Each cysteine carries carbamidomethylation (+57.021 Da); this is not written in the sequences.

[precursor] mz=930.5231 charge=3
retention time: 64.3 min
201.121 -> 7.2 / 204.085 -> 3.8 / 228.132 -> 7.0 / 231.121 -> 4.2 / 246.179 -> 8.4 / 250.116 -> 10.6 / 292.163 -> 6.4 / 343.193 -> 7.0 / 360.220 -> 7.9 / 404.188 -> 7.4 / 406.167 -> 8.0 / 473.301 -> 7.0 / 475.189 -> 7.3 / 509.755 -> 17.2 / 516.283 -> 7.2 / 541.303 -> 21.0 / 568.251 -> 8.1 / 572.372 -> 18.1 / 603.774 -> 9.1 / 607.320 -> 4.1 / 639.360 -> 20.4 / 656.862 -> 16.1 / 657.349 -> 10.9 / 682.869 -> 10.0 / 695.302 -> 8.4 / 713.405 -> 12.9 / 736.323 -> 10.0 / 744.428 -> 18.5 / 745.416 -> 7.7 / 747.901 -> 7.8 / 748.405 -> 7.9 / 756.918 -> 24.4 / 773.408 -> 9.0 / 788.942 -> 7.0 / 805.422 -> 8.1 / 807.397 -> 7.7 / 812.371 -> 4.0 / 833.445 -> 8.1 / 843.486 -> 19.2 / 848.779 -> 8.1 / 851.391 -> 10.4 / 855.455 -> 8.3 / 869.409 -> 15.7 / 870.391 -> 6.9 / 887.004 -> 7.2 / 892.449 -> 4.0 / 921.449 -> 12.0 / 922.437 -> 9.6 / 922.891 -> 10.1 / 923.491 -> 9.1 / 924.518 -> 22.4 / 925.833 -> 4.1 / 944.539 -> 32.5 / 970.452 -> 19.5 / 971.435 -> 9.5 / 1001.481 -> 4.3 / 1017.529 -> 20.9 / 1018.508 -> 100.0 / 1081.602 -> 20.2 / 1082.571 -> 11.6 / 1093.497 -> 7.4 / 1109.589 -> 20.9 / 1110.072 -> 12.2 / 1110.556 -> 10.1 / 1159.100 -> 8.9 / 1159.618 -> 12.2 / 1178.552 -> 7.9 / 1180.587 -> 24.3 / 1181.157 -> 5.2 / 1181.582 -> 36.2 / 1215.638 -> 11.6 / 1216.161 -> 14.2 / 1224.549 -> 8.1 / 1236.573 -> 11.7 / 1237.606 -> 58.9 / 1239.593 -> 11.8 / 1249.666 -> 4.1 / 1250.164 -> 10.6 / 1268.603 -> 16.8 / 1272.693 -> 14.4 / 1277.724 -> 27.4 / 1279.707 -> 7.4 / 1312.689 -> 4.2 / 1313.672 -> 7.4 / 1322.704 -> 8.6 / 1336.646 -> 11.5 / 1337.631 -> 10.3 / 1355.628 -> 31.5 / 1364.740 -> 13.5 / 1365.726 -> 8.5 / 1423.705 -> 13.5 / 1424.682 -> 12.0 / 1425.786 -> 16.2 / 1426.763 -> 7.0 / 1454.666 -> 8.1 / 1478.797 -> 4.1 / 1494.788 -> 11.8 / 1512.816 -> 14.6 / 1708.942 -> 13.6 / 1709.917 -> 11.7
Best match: YKHGFIRDPVVLSPVHTVGDVLNVK - 99%
Cleavages seen: 15 of 24
Fragment annotation: 246.179 y2, 360.220 y3, 473.301 y4, 572.372 y5, 744.428 y7, 843.486 y8, 944.539 y9, 1081.602 y10, 541.303 y10^2, 1277.724 y12, 639.360 y12^2, 1364.740 y13, 682.869 y13^2, 788.942 y15^2, 887.004 y17^2, 1181.157 y22^2, 1249.666 y23^2, 292.163 b2, 1017.529 b8, 607.320 b10^2, 1312.689 b11, 656.862 b11^2, 1425.786 b12, 713.405 b12^2, 1512.816 b13, 756.918 b13^2, 1708.942 b15, 923.491 b16^2, 1109.589 b20^2, 1159.100 b21^2, 1215.638 b22^2, 1272.693 b23^2, 343.193 y3-NH3, 1494.788 b13-H2O, 747.901 b13-H2O^2, 748.405 b13-NH3^2, 924.518 precursor-H2O^3, 1250.164 y23^2 isotope

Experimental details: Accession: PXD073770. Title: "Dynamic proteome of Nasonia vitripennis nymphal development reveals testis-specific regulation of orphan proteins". The sample derives from Nasonia vitripennis. Digestion of the proteins employed trypsin. The mass spectrometer was Q Exactive HF.